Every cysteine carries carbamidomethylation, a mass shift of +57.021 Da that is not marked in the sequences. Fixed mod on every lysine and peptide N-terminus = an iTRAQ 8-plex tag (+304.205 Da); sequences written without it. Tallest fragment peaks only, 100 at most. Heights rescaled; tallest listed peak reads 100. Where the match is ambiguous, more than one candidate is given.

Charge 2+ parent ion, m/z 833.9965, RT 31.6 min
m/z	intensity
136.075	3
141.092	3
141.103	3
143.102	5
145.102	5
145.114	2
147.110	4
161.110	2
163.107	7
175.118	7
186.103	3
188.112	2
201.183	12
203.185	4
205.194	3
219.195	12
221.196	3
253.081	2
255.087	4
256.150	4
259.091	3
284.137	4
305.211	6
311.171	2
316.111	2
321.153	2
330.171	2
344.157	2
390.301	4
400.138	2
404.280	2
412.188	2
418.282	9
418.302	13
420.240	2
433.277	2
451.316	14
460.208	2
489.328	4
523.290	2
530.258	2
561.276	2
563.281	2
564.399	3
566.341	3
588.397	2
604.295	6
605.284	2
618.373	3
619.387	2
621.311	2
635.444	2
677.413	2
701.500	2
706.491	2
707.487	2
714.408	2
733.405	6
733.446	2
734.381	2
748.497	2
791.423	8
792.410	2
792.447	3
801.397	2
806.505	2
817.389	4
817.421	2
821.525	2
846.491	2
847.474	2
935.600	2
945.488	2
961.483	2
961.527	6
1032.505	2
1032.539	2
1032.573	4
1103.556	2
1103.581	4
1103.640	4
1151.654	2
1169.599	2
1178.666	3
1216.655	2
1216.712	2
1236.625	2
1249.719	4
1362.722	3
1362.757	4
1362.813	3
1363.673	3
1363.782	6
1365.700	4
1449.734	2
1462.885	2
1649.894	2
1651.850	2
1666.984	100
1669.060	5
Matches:
- LAEDIDAAIK (prob. 99%)
Chemical formula: C60[13C]14H127N17[15N]2O23; Monoisotopic mass: 1665.9763 Da; Mass error: +1.3 ppm; Cleavages seen: 9 of 9; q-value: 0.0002; Observed mass: 1665.978 Da
What each peak is:
305.211 → tag ion
390.301 → a1
418.302 → b1
451.316 → y1
489.328 → b2
564.399 → y2
618.373 → b3
635.444 → y3
733.405 → b4
846.491 → b5
961.527 → b6
1032.539 → b7
1032.573 → y7-NH3
1103.581 → b8
1178.666 → y8
1216.655 → b9
1249.719 → y9
1666.984 → precursor

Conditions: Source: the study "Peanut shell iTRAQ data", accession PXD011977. The sample is from Arachis hypogaea. Sample conditions: run type: fraction series; material: shell; extract: high-pH reversed-phase peptide fraction; itraq channels: mixed treatment conditions. The peptides result from digestion with trypsin. Instrument: TripleTOF 5600.